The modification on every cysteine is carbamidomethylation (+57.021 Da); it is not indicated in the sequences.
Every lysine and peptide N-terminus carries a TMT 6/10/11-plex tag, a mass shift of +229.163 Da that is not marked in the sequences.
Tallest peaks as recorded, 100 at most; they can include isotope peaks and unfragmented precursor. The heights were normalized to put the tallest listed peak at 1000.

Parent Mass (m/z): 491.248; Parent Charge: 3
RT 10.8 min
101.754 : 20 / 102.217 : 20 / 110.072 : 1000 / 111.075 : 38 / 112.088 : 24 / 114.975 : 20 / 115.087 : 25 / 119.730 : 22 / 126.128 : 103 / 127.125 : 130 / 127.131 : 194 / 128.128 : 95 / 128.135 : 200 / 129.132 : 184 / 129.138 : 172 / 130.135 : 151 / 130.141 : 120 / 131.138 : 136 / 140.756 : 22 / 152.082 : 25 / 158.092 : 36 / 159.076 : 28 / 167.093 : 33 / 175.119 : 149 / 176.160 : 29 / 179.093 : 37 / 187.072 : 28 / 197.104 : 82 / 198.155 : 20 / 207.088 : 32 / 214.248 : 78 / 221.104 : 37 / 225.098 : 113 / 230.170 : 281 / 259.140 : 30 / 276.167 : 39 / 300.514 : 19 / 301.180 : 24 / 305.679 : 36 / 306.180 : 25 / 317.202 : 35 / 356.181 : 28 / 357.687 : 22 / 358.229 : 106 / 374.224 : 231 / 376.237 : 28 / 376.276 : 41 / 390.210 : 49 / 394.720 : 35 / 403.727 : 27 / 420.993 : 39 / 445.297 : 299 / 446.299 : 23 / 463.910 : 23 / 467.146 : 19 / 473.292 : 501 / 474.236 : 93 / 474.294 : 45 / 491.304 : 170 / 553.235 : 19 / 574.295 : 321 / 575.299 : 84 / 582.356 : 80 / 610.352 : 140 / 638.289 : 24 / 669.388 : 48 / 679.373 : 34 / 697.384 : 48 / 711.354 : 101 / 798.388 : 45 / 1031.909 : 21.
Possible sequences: {"SGVHSHM[Oxidation]TNTR": 0.99}
Calculated monoisotopic mass: 1470.7201 Da; Share of listed intensity explained: 84%; Source protein: 5-oxoprolinase (Oplah, Q8K010); Residues: 1134-1144; Species: Mus musculus; Precursor neutral mass: 1470.722 Da; Order not shown by the fragments: M7-T8
Peak labels: 110.072 imm. H, 473.292 b3, 574.295 y5-CH4SO, 445.297 a3, 230.170 whole tag, 374.224 b2, 128.135 reporter ion, 127.131 reporter ion, 129.132 reporter ion, 129.138 reporter ion, 130.135 reporter ion, 175.119 y1, 610.352 b4, 131.138 reporter ion, 127.125 reporter ion, 130.141 reporter ion, 225.098 HS internal, 126.128 reporter ion, 711.354 y6-CH4SO, 128.128 reporter ion, 474.236 y4-NH3, 575.299 y5-CH4SO isotope, 197.104 HS-CO internal, 582.356 a4, 390.210 y3, 697.384 b5, 669.388 a5, 798.388 y7-CH4SO, 474.294 b3 isotope, 276.167 y2, 111.075 imm. H isotope, 305.679 b4++, 158.092 y1-NH3, 317.202 b1, 679.373 b5-H2O, 207.088 HS-H2O internal, 259.140 y2-NH3, 306.180 b4++ isotope, 112.088 imm. R-NH3, 638.289 y5, 446.299 a3 isotope

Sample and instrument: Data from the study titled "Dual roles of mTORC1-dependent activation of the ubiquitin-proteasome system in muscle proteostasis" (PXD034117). organism=Mus musculus. Sample details: material: skeletal muscle. Proteins were digested with trypsin. The instrument was Q Exactive HF.